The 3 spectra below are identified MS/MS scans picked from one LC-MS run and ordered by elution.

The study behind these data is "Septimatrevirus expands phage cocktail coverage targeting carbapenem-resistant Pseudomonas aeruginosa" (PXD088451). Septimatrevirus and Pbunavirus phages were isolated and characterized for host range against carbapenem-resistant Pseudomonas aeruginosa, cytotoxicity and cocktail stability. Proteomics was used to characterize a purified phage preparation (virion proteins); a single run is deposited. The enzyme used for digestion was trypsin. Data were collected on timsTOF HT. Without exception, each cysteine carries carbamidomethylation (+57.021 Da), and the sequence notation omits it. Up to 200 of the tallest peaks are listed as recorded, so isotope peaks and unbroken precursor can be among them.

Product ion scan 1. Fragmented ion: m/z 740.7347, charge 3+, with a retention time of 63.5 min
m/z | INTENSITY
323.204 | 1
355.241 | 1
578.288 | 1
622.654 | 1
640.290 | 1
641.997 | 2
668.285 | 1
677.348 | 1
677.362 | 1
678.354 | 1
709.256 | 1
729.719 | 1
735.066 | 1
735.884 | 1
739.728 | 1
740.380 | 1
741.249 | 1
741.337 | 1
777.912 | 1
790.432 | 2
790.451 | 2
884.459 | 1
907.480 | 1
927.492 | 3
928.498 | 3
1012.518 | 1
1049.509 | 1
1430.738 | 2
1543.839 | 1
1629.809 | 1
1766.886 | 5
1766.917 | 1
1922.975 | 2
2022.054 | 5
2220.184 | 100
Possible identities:
#1 VVVGVHIEPEYAHLVNTSTR | 90%
Monoisotopic mass: 2219.1699 Da
Precursor error: +5.6 ppm
Matched intensity: 86%
Bond coverage: 9 of 19
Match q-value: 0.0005
What each peak is: 355.241 [b4]; 578.288 [y5]; 677.362 [y6]; 735.066 [p-NH3^3]; 790.451 [y7]; 927.492 [y8]; 928.498 [y8 iso1]; 1430.738 [b13]; 1543.839 [b14]; 1629.809 [y14]; 1766.886 [y15]; 1922.975 [y17]; 2022.054 [y18]; 2220.184 [p]

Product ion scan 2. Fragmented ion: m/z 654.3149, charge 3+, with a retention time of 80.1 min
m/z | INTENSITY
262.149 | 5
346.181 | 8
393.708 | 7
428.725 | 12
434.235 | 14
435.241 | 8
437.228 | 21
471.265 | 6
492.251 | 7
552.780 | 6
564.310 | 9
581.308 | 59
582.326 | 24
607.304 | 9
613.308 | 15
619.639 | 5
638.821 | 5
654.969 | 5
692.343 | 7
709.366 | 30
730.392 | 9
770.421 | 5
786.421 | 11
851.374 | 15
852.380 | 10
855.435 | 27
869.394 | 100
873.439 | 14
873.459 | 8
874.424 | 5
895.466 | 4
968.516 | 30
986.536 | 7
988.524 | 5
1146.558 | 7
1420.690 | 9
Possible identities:
#1 (+42.01)-M(+15.99)INISAFGSICQFTASR | 90%
Monoisotopic mass: 1959.9183 Da
Precursor error: +2.3 ppm
Matched intensity: 49%
Bond coverage: 5 of 16
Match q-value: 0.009
What each peak is: 262.149 [y2]; 346.181 [y6-H2O^2]; 434.235 [y4]; 435.241 [y4 iso1]; 581.308 [y5]; 692.343 [y6-NH3]; 709.366 [y6]; 851.374 [y7-H2O]; 852.380 [y7-H2O iso1]; 869.394 [y7]; 874.424 [b8-H2O]

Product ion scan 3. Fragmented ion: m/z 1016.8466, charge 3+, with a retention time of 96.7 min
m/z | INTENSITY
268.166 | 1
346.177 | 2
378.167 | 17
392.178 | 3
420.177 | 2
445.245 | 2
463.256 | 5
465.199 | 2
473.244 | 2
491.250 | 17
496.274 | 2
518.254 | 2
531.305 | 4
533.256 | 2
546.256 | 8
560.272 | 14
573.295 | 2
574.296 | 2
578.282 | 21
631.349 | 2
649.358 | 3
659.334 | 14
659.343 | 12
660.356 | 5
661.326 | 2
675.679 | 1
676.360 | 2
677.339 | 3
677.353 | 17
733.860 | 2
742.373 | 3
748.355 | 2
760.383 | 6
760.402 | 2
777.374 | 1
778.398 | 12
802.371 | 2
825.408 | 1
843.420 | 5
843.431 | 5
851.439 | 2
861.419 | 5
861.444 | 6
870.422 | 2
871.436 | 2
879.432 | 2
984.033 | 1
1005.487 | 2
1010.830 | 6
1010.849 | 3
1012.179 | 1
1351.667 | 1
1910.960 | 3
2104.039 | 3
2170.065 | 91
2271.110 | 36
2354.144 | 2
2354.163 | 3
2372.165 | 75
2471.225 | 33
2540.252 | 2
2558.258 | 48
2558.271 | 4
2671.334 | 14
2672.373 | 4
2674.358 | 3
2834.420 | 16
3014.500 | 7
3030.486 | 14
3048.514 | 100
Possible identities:
#1 VDYLSVTTPYGISVSDWIEQTYPKMR | 90%
Monoisotopic mass: 3047.4950 Da
Precursor error: +7.5 ppm
Matched intensity: 83%
Bond coverage: 12 of 25
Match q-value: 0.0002
What each peak is: 378.167 [b3]; 392.178 [internal DYL]; 463.256 [a4]; 473.244 [b4-H2O]; 491.250 [b4]; 518.254 [y8-NH3^2]; 531.305 [y4]; 560.272 [b5-H2O]; 578.282 [b5]; 649.358 [a6]; 659.343 [b6-H2O]; 677.339 [y5-NH3]; 677.353 [b6]; 733.860 [y11^2]; 760.383 [b7-H2O]; 777.374 [y12^2]; 778.398 [b7]; 861.419 [y14-H2O^2]; 861.444 [b8-H2O]; 870.422 [y14^2]; 879.432 [b8]; 1010.830 [p-H2O^3]; 1351.667 [y10]; 2170.065 [y18]; 2271.110 [y19]; 2354.144 [y20-H2O]; 2372.165 [y20]; 2471.225 [y21]; 2540.252 [y22-H2O]; 2558.258 [y22]; 2671.334 [y23]; 2834.420 [y24]; 3048.514 [p]